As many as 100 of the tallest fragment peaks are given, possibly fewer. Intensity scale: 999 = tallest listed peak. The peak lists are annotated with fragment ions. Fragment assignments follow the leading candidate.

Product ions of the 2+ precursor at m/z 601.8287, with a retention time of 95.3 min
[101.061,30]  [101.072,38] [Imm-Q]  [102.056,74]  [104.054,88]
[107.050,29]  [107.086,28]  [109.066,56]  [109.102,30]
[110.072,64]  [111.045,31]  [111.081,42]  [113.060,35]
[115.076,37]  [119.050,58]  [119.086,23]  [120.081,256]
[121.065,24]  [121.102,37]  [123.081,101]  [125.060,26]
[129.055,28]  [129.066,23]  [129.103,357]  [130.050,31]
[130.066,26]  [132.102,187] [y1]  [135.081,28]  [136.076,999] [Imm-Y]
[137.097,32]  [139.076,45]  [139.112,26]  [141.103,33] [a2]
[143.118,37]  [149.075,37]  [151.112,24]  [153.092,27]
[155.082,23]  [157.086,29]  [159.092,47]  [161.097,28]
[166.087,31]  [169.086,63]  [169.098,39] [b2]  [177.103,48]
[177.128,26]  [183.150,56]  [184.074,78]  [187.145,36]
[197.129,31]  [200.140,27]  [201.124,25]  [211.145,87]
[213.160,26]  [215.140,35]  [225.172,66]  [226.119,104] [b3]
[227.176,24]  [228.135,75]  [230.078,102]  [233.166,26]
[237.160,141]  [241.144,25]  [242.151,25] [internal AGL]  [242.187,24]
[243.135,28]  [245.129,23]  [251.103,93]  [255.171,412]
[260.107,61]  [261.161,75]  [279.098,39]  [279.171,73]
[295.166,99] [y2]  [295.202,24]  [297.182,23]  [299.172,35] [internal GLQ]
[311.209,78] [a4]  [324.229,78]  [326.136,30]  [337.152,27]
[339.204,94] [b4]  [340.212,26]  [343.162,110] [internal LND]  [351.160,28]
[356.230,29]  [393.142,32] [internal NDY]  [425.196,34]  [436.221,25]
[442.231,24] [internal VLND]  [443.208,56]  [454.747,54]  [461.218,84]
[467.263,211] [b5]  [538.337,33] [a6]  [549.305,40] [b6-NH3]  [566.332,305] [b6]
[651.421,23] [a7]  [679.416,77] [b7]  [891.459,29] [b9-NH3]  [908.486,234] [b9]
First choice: PAGLQVLNDYL
Match probability: 0.99
Also possible: none close
PTMs: none; Formula: C55H87N13O17; Intensity explained: 40%; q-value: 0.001; Neutral mass: 1201.643 Da

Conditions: The specimen is from Mus musculus. Sample conditions: material: brain; strain: C57BL/KS; genotype: Lepr db/+; health: lean control; time: age 15 weeks. The peptides were measured without protease digestion. Ion dissociation was performed by HCD.